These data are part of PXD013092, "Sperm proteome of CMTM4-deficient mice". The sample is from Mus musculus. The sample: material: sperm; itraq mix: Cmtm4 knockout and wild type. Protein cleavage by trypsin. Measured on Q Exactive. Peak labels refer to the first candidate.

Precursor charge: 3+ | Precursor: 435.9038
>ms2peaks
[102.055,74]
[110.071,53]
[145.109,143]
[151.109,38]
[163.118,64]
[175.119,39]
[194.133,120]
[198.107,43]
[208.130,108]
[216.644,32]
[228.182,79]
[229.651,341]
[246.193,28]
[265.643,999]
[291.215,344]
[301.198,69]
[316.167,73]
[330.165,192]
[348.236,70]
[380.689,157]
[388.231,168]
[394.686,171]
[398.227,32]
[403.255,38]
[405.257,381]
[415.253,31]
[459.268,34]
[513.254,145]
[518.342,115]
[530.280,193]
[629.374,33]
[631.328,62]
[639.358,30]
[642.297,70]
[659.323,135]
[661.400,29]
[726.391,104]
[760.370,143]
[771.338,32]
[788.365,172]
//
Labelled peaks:
y1 +K[iTRAQ4plex]: 291.215
y2 +N: 405.257
y3 +L: 518.342
b1^2 +[iTRAQ4plex]-R: 151.109
b2 +N: 415.253
b2^2: 208.130
b3 +D: 530.280
b3^2: 265.643
b4 +E: 659.323
b4^2: 330.165
b5 +E: 788.365
b5^2: 394.686
y2-NH3: 388.231
y4-H2O: 629.374
b2-NH3: 398.227
b3-NH3: 513.254
b4-NH3: 642.297
b5-NH3: 771.338
a4: 631.328
a5: 760.370
immonium E: 102.055
whole tag: 145.109
Peptide: [iTRAQ4plex]-RNDEELNK[iTRAQ4plex] [99%]
Chemical formula: C48[13C]6H92N16[15N]2O19
Share of listed intensity explained: 73%
Measured neutral mass: 1304.690 Da
Residues the ladder does not order: none